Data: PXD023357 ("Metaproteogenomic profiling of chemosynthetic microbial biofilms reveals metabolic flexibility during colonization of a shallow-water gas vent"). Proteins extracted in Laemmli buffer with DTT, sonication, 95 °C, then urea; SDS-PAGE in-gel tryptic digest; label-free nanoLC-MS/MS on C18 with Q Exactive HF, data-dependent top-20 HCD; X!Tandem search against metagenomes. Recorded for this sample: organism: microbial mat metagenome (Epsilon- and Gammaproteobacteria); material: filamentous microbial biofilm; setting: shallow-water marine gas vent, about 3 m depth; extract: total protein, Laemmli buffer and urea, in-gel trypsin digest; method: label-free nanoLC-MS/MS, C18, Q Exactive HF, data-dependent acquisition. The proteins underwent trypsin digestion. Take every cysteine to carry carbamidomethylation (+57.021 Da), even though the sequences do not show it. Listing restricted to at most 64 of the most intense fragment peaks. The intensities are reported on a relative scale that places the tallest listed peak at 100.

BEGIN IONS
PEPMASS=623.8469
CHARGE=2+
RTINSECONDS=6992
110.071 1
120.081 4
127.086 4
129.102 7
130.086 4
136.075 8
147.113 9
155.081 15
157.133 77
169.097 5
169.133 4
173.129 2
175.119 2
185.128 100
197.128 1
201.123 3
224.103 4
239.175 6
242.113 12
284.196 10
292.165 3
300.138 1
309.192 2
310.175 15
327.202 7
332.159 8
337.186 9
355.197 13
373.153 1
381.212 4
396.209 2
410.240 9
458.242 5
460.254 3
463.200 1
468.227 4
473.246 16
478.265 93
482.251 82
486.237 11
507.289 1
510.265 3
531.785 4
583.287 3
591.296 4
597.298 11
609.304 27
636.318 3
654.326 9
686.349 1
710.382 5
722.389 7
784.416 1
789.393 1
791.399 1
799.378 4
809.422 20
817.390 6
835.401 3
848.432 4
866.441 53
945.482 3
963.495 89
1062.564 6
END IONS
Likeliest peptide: AIVPGSIMPAYK [almost certain]
Mods: none | Molecular formula: C58H95N13O15S | Precursor mass error: +0.1 ppm | Bond coverage: 10 of 11
Identified fragments:
127.09  internal PG-CO
129.10  y1-H2O+
130.09  y1-NH3+
136.08  imm Y
147.11  y1+
155.08  internal PG
157.13  a2+
169.10  internal PA
169.13  internal VP-CO
173.13  internal SI-CO
185.13  b2+
197.13  internal VP
201.12  internal SI
224.10  internal PGS-H2O
242.11  internal PGS
284.20  b3+
292.17  y2-H2O+
300.14  internal MPA
310.18  y2+
332.16  internal PAY
355.20  internal PGSI
381.21  y3+
396.21  y7-H2O++
460.25  y4-H2O+
463.20  internal MPAY
473.25  y9-H2O++
478.27  y4+
482.25  y9++
486.24  internal PGSIM
507.29  b6-H2O+
531.79  y10++
583.29  internal PGSIMP
609.30  y5+
722.39  y6+
809.42  y7+
848.43  y8-H2O+
866.44  y8+
945.48  y9-H2O+
963.50  y9+
1062.56  y10+